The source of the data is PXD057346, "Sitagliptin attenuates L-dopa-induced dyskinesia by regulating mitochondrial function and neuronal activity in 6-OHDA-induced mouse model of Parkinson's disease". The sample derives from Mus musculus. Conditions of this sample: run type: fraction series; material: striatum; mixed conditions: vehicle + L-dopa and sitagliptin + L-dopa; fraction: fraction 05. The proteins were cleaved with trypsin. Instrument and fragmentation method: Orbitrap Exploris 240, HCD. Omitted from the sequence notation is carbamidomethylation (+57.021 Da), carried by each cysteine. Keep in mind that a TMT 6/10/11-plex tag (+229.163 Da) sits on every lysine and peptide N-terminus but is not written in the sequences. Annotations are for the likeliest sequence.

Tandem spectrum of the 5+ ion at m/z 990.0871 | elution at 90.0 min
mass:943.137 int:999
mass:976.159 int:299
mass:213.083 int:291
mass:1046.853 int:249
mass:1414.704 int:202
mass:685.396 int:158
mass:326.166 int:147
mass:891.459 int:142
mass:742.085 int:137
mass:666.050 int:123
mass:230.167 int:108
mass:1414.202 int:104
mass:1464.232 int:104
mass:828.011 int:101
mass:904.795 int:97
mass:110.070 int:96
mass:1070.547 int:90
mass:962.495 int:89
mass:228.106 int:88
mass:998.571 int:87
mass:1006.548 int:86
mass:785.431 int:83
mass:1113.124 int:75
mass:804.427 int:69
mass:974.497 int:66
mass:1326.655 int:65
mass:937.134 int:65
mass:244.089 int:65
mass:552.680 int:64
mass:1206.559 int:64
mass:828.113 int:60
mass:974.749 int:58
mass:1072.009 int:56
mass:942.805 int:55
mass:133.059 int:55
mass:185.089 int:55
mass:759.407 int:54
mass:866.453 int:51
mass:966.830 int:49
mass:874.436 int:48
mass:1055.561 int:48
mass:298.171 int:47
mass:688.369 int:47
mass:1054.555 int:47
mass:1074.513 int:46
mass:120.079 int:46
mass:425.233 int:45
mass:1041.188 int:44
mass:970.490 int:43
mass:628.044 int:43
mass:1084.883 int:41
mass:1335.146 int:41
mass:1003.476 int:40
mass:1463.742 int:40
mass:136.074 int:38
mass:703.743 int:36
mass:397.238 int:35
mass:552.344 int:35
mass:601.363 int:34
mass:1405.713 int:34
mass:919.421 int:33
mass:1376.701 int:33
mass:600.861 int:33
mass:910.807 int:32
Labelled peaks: 120.079 F immonium | 133.059 y1 | 185.089 internal PD-CO | 213.083 internal PD | 230.167 tag ion | 244.089 internal EN | 326.166 internal PDL | 425.233 internal VPDL | 552.344 b9³⁺ | 552.680 b9³⁺ M+1 | 600.861 b7²⁺ | 601.363 b7²⁺ M+1 | 666.050 b12³⁺ | 685.396 b4 | 688.369 internal SKNE | 703.743 b13³⁺ | 742.085 b14³⁺ | 804.427 y5 | 828.011 b9²⁺ | 828.113 b16³⁺ | 866.453 b17³⁺ | 874.436 y6-NH3 | 891.459 y6 | 904.795 b18³⁺ | 943.137 b19³⁺ | 962.495 y7 | 976.159 b20³⁺ | 998.571 b12²⁺ | 1046.853 b22³⁺ | 1074.513 y8-NH3 | 1206.559 y9 | 1414.202 b19²⁺ | 1414.704 b19²⁺ M+1 | 1463.742 b20²⁺ | 1464.232 b20²⁺ M+1
Call: QVLDSKAPKPEDIDEEDDDVPDLVENFDEASKNEAN, probability 90%
PTMs: only the fixed ones | Mass error: -13.3 ppm | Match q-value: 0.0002 | Protein's organism: Mus musculus